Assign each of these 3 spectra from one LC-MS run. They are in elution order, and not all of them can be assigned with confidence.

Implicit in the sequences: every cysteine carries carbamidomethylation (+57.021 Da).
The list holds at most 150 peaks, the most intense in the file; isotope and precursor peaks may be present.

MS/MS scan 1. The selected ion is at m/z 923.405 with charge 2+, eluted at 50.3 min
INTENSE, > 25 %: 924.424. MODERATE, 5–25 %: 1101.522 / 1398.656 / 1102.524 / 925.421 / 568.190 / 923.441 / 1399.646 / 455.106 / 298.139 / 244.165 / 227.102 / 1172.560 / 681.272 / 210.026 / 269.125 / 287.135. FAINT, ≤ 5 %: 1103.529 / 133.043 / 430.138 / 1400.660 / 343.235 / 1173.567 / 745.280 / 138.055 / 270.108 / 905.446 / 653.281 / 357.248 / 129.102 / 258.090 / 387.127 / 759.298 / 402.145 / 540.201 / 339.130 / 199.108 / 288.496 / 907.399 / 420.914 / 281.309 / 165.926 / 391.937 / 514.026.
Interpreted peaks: 129.102: y_1-H2O, 133.043: C(cam) immonium, 270.108: b_3-H2O, 298.139: internal-PEA, 343.235: y_3, 430.138: b_4-H2O, 745.280: b_7, 759.298: internal-PT(+27.99)DECK, 1101.522: y_9, 1102.524: y_9 iso1, 1103.529: y_9 iso2, 1172.560: y_10, 1173.567: y_10 iso1, 1398.656: y_12
ID: EGTCPEAPT(+27.99)DECKPVK - 0.30 or EGTCPEAPTDECK(+27.99)PVK - 0.05 or another sequence or form - 0.65
Same sequence; the site is what is uncertain.

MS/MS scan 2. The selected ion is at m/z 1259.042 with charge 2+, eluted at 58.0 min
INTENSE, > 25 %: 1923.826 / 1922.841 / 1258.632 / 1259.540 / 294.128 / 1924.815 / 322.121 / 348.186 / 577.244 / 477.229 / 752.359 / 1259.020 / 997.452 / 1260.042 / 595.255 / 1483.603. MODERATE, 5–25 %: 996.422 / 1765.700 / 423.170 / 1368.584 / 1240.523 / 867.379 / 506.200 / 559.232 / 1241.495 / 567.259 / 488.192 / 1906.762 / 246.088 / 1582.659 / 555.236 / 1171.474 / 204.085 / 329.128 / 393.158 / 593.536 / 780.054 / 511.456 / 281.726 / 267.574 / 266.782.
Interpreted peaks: 294.128: a_2, 322.121: b_2, 348.186: y_3, 423.170: b_3, 477.229: y_4, 506.200: b_4-H2O, 555.236: internal-PDQVD, 567.259: a_5, 577.244: b_5-H2O, 595.255: b_5, 752.359: y_6, 867.379: y_7, 996.422: y_8, 997.452: y_17++, 1368.584: y_11, 1483.603: y_12, 1582.659: y_13, 1765.700: b_15, 1922.841: y_16
ID: (+43.01)-MFTTAPDQVDKEDEDFQESNK - 0.85 or another sequence or form - 0.15

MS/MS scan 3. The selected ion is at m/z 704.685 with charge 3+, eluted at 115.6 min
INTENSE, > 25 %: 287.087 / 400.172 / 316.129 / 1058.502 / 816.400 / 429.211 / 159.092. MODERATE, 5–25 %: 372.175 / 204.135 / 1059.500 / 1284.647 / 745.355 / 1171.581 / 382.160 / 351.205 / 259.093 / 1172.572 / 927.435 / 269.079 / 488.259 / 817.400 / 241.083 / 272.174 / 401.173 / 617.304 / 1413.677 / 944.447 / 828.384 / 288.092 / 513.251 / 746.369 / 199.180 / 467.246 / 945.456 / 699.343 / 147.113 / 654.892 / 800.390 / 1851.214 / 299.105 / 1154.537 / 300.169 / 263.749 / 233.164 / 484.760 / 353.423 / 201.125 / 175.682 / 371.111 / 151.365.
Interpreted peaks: 147.113: y_1, 159.092: W immonium, 204.135: y_2, 259.093: a_2, 269.079: b_2-H2O, 272.174: internal-IW-CO, 287.087: b_2, 288.092: b_2 iso1, 300.169: internal-IW, 316.129: internal-WE, 351.205: y_3, 372.175: a_3, 382.160: b_3-H2O, 400.172: b_3, 401.173: b_3 iso1, 429.211: internal-IWE, 488.259: y_4, 513.251: b_4, 617.304: y_5, 699.343: b_5, 745.355: y_6, 800.390: y_13++, 816.400: y_7, 817.400: y_7 iso1, 828.384: b_6, 927.435: y_8-NH3, 944.447: y_8, 945.456: y_8 iso1, 1058.502: y_9, 1059.500: y_9 iso1, 1154.537: y_10-NH3, 1171.581: y_10, 1284.647: y_11
ID: (+42.01)-EDLIWELLNQAQEHFGK - 0.90

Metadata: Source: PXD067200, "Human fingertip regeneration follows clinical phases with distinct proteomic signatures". Sample source (organism): Homo sapiens. Wound fluid proteins separated by gel; gel regions excised, reduced, alkylated, in-gel trypsin digested; retention time peptide standards spiked; nano-LC with trap column, 90 min gradient; Q Exactive HF data-dependent acquisition, label-free. Sample details: material: wound fluid; clinical group: fingertip amputation wound; treatment: silicone finger cap. Protease: trypsin. Mass spectrometer used: Q Exactive HF.